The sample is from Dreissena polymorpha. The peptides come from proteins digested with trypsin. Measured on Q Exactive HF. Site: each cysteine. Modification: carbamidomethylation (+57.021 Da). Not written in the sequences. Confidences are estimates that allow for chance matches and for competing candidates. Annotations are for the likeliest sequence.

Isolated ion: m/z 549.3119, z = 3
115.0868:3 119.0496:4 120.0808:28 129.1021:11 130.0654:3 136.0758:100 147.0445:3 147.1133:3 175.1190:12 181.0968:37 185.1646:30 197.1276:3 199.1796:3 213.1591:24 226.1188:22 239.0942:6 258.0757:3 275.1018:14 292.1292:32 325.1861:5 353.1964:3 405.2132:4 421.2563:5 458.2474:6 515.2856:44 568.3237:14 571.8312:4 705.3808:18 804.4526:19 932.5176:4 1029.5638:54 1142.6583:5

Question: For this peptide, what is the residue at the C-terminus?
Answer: Arginine (R).

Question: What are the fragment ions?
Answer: 175.1190 (y1+ +R) | 421.2563 (y3+ +FV) | 568.3237 (y4+ +F) | 705.3808 (y5+ +H) | 353.1964 (y5++) | 804.4526 (y6+ +V) | 932.5176 (y7+ +Q) | 1029.5638 (y8+ +P) | 515.2856 (y8++) | 1142.6583 (y9+ +I) | 571.8312 (y9++) | 292.1292 (b2+ +YQ) | 405.2132 (b3+ +L) | 458.2474 (y7-NH3++) | 275.1018 (b2-NH3+) | 185.1646 (internal LV-CO) | 213.1591 (internal LV) | 226.1188 (internal PQ) | 325.1861 (internal PQV) | 120.0808 (imm. F) | 136.0758 (imm. Y)

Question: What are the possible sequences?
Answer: YQLVIPQVHFFVR
Conf.: firm
Runners-up: none

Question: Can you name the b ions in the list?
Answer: b2 and b3.